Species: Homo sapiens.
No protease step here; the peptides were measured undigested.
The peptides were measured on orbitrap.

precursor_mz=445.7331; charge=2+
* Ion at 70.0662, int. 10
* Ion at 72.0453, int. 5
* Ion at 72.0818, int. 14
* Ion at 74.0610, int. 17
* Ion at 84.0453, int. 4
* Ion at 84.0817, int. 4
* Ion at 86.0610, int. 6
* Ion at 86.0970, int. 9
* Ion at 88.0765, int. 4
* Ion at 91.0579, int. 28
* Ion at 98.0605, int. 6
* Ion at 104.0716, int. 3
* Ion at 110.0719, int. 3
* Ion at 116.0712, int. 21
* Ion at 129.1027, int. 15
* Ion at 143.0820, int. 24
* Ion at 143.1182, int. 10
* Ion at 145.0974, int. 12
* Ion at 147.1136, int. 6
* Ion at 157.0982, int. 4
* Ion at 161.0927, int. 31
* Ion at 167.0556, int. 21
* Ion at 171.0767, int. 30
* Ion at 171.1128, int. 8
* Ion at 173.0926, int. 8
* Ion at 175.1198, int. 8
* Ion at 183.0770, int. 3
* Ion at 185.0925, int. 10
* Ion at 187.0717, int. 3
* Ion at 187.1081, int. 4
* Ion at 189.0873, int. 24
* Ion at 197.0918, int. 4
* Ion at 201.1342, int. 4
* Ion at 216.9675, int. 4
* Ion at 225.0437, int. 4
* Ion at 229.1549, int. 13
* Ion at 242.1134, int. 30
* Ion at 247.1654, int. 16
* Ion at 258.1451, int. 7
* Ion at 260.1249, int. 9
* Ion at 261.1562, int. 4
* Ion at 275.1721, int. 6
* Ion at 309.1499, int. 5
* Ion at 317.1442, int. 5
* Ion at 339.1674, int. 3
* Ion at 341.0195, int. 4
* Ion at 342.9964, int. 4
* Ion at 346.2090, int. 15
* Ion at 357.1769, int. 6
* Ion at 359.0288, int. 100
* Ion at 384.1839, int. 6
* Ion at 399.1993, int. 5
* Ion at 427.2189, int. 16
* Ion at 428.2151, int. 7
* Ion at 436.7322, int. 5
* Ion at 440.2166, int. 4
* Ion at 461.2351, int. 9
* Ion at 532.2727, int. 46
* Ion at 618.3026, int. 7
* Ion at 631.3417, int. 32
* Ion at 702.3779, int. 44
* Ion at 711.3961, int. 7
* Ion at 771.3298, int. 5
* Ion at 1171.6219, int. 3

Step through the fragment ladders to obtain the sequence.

In neutral form, the 2+ precursor at m/z 445.7331 has a mass of 889.452 Da.

y series, C-terminal end first, starting from the mass of water plus a proton (19.018):
y1 147.1136: +128.0958 = K
y2 275.1721: +128.0585 = Q
y3 346.2090: +71.0369 = A
y4 461.2351: +115.0261 = D
y5 532.2727: +71.0376 = A
y6 631.3417: +99.0690 = V
y7 702.3779: +71.0362 = A
Last y ion to whole peptide (MH+): 188.08 = a gap that may be G + M, or S + T (this step gives no order)

In the b series, reading runs from the N-terminus and begins at a proton (1.007):
b2 189.0873: +188.0800 = a gap that may be G + M, or S + T (this step gives no order)
b3 260.1249: +71.0376 = A

These singly charged ions give only part of the sequence: {188.0800}AVADAQK.

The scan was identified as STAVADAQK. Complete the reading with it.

ST weighs 188.080, for the gap of 188.0800.
Total: 889.451 Da calculated, 889.452 Da from the precursor.

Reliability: secure
Fragment ions:
- 532.2727: y5
- 702.3779: y7
- 631.3417: y6
- 161.0927: a2
- 242.1134: b3-H2O
- 171.0767: b2-H2O
- 189.0873: b2
- 74.0610: imm(T)
- 129.1027: y1-H2O
- 346.2090: y3
- 72.0818: imm(V)
- 260.1249: b3
- 461.2351: y4
- 258.1451: y2-NH3
- 275.1721: y2
- 147.1136: y1
- 357.1769: internal-AVAD
- 436.7322: precursor-H2O^2+
- 84.0817: imm(K-NH3)
- 84.0453: imm(Q-NH3)